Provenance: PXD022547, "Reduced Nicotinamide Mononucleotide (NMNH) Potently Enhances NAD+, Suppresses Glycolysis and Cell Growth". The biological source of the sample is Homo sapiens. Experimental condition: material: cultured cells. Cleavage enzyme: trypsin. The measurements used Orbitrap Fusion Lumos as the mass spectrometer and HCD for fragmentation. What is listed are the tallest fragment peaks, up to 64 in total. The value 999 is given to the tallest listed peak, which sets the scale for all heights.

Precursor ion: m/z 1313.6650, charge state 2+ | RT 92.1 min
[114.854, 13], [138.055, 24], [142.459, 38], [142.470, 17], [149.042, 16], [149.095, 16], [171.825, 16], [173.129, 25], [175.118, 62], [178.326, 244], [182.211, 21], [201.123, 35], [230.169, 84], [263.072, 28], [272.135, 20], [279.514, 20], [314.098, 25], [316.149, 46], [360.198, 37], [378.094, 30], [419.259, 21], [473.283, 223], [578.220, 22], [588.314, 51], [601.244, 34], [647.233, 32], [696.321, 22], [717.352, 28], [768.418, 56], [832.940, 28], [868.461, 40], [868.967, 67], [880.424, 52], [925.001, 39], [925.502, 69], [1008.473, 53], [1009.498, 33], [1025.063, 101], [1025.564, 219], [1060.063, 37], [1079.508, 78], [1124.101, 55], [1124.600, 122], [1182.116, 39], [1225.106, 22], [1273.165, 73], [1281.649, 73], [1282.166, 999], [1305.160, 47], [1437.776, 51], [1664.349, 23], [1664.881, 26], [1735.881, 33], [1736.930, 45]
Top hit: SLDM(ox)DSIIAEVK(tmt)AQYEDIANR (prob. 99%)
Share of listed intensity explained: 43%
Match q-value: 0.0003
Measured neutral mass: 2625.315 Da
Order not shown by the fragments: S1-L2, M4-D5, S6-I7, V11-K12, A19-N20
Assigned peaks:
[114.854, 13] <none>, [138.055, 24] <none>, [142.459, 38] <none>, [142.470, 17] <none>, [149.042, 16] <none>, [149.095, 16] <none>, [171.825, 16] <none>, [173.129, 25] <a2>, [175.118, 62] <y1>, [178.326, 244] <none>, [182.211, 21] <none>, [201.123, 35] <b2>, [230.169, 84] <tag ion>, [263.072, 28] <none>, [272.135, 20] <y2-NH3>, [279.514, 20] <none>, [314.098, 25] <none>, [316.149, 46] <b3>, [360.198, 37] <y3>, [378.094, 30] <internal-DM(ox)D>, [419.259, 21] <none>, [473.283, 223] <y4>, [578.220, 22] <b5>, [588.314, 51] <y5>, [601.244, 34] <b6-CH4SO>, [647.233, 32] <b6-H2O>, [696.321, 22] <none>, [717.352, 28] <y6>, [768.418, 56] <y11++>, [832.940, 28] <y12++>, [868.461, 40] <y13++>, [868.967, 67] <y13++ iso1>, [880.424, 52] <y7>, [925.001, 39] <y14++>, [925.502, 69] <y14++ iso1>, [1008.473, 53] <y8>, [1009.498, 33] <none>, [1025.063, 101] <y16++>, [1025.564, 219] <y16++ iso1>, [1060.063, 37] <none>, [1079.508, 78] <y9>, [1124.101, 55] <none>, [1124.600, 122] <none>, [1182.116, 39] <none>, [1225.106, 22] <none>, [1273.165, 73] <none>, [1281.649, 73] <none>, [1282.166, 999] <none>, [1305.160, 47] <p-NH3++>, [1437.776, 51] <none>, [1664.349, 23] <none>, [1664.881, 26] <y12>, [1735.881, 33] <none>, [1736.930, 45] <none>